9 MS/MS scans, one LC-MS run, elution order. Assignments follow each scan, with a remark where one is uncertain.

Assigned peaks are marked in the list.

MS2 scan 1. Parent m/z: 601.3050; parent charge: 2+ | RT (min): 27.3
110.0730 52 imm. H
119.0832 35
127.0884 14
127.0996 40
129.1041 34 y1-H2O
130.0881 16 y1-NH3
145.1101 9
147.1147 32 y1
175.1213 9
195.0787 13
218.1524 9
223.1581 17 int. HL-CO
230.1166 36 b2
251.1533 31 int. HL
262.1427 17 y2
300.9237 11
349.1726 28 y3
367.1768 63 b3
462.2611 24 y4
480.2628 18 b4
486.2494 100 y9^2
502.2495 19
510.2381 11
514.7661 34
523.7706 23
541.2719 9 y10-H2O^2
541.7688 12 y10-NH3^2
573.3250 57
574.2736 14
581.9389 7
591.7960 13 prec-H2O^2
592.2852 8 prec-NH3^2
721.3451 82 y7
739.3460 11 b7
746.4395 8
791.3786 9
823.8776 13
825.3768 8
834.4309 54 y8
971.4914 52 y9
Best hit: TQHLGSDLSDK at M+1 (0.99)

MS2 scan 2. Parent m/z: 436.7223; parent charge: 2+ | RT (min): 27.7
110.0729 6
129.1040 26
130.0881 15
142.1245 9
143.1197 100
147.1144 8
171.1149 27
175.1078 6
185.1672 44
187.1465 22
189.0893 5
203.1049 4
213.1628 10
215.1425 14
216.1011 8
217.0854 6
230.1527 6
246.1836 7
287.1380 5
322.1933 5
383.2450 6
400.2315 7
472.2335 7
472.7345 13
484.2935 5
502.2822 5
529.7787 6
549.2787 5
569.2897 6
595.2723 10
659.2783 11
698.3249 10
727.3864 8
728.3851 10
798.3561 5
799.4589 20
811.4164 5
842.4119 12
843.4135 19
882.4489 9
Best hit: unidentified

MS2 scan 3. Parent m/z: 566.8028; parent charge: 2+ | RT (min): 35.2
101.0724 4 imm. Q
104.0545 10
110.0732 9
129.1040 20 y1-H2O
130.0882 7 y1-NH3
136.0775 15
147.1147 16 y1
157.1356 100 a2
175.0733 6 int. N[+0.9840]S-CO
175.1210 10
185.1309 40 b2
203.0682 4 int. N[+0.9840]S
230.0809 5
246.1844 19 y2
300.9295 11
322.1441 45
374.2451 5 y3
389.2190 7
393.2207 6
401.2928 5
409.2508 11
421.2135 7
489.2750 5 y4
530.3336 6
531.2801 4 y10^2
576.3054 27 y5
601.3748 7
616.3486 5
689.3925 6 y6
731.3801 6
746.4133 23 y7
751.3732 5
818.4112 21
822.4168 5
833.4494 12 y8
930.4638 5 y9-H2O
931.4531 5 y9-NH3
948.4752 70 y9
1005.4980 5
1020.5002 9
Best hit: ALN[+0.9840]SGISDQVK (0.99)

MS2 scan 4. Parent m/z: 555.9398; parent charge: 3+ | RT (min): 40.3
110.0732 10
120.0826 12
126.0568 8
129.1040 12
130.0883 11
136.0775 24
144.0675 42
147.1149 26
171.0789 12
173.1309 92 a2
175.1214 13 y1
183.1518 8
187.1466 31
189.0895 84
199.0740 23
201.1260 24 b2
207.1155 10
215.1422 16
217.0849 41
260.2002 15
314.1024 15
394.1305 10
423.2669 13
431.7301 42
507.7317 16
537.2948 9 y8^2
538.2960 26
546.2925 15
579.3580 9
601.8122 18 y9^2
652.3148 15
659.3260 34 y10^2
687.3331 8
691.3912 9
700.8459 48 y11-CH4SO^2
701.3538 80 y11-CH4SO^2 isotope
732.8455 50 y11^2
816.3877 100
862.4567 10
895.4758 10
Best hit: SLM[+15.9949]DEELLEEERR at M+1 (0.90)

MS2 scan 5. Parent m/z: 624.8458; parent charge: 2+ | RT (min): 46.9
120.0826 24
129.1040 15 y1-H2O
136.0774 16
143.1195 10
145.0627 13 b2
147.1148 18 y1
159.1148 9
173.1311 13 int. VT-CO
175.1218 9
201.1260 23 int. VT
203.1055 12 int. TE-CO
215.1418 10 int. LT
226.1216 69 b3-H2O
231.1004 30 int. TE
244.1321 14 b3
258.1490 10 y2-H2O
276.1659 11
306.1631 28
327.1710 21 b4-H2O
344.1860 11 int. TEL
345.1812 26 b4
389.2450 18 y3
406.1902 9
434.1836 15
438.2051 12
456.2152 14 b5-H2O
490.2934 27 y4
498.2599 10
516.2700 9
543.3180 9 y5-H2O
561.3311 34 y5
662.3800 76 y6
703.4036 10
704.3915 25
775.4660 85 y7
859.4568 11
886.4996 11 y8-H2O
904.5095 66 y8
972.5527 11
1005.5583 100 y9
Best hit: GSVTELTATLEK (0.99)

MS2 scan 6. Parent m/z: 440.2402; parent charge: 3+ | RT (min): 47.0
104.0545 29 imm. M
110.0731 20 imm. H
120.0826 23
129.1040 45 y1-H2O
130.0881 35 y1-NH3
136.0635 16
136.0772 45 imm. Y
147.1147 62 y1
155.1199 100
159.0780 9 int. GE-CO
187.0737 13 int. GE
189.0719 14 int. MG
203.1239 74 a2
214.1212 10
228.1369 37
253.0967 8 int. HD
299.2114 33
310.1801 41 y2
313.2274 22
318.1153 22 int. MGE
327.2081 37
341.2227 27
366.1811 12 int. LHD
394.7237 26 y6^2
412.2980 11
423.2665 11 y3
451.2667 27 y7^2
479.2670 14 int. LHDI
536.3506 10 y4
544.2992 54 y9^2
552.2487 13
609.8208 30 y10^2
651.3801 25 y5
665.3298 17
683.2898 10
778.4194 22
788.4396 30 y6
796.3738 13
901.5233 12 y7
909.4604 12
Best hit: VMGELHDILYK at M+1 (0.99)

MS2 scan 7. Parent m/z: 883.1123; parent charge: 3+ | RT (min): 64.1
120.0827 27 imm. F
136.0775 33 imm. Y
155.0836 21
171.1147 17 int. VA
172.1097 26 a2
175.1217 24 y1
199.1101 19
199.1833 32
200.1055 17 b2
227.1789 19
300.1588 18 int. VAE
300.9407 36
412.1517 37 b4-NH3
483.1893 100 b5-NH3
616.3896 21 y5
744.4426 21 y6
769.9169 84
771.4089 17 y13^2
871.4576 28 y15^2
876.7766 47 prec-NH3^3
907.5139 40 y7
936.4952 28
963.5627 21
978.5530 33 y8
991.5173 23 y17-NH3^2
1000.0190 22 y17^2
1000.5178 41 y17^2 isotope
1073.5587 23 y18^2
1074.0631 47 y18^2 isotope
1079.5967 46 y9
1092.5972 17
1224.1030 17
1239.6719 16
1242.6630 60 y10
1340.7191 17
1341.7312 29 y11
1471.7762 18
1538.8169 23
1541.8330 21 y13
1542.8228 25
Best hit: QADNAFQETVAEVYTAYQAELKR at M+2 (0.55); or QADN[+0.9840]AFQETVAEVYTAYQAELKR at M+1 (0.35)
A deamidated peptide is hard to tell from a heavier isotope of the unmodified one.

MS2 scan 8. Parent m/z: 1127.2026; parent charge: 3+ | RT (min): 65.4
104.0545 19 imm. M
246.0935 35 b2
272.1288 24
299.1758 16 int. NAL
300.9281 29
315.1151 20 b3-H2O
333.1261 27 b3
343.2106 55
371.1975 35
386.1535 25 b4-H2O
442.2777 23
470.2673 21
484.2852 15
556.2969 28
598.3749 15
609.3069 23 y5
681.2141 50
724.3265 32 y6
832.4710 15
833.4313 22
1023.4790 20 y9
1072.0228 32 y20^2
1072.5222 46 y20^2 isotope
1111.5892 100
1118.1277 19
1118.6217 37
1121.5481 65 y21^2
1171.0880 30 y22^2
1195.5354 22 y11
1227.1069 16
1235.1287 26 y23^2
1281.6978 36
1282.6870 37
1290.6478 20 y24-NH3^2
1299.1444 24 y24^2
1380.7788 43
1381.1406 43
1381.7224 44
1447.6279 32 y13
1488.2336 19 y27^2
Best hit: MNSASQYQQVVNALNALVHDGDALDDNGQYK at M+1 (0.70); or MNSASQ[+0.9840]YQQVVNALNALVHDGDALDDNGQYK (0.15)
A deamidated peptide is hard to tell from a heavier isotope of the unmodified one.

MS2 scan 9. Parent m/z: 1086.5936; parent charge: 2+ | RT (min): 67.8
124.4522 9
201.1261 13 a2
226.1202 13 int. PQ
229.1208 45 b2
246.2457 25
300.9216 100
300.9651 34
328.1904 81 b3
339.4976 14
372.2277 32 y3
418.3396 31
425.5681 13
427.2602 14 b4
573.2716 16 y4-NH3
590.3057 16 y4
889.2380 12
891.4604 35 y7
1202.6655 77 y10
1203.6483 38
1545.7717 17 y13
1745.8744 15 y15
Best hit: DLVVSLDDLPTISTLW[+31.9898]PQK (0.40)

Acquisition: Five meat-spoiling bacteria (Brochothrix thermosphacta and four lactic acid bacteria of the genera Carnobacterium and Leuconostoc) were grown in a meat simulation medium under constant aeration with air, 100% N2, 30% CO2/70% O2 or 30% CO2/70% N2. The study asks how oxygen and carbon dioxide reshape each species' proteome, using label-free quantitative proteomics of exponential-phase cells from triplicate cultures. Conditions of this sample: material: bacterial cells; medium: meat simulation medium; time: exponential growth phase. Digestion protease: trypsin. MS instrument: Q Exactive HF-X | fragmentation: HCD.